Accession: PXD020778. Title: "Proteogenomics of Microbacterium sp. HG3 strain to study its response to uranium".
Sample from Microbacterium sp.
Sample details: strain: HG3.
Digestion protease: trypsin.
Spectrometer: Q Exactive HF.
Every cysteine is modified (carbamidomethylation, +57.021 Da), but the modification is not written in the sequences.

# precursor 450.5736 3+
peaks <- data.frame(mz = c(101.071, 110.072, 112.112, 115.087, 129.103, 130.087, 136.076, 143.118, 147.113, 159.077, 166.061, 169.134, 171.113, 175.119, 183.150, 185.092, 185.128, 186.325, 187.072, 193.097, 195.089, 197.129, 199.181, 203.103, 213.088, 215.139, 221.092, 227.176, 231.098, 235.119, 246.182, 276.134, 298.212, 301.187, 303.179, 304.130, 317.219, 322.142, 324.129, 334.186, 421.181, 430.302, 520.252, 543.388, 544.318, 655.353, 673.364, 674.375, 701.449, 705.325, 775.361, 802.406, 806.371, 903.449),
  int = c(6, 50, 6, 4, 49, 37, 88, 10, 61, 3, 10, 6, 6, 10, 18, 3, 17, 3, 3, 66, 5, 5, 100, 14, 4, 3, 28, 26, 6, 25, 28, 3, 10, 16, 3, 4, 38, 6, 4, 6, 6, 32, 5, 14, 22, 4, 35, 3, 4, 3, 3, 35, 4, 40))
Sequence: LLGYTEESRPGK (confident, 99%)
Elemental formula: C59H96N16O20
Calculated monoisotopic mass: 1348.6987 Da
Mass error: +0.2 ppm
Explained intensity: 66%
Bonds covered: 7 of 11
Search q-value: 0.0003
Measured neutral mass: 1348.699 Da
Order not shown by the fragments: G3-Y4, S8-R9, P10-G11
Peak annotations: 199.181 is a2, 136.076 is imm. Y, 193.097 is internal-GY-CO, 147.113 is y1, 129.103 is y1-H2O, 903.449 is y8, 130.087 is y1-NH3, 673.364 is y6, 802.406 is y7, 221.092 is internal-GY, 227.176 is b2, 544.318 is y5, 301.187 is y3, 203.103 is internal-TE-CO, 143.118 is internal-LG-CO, 322.142 is internal-GYT, 231.098 is internal-TE, 171.113 is internal-LG, 213.088 is internal-TE-H2O, 655.353 is y6-H2O, 304.130 is internal-GYT-H2O
Probable second peptide in the scan: VPHGEQGTIIAVK (3+), giving 197.129 is b2, 246.182 is y2, 317.219 is y3, 334.186 is b3, 430.302 is y4, 520.252 is b5, 543.388 is y5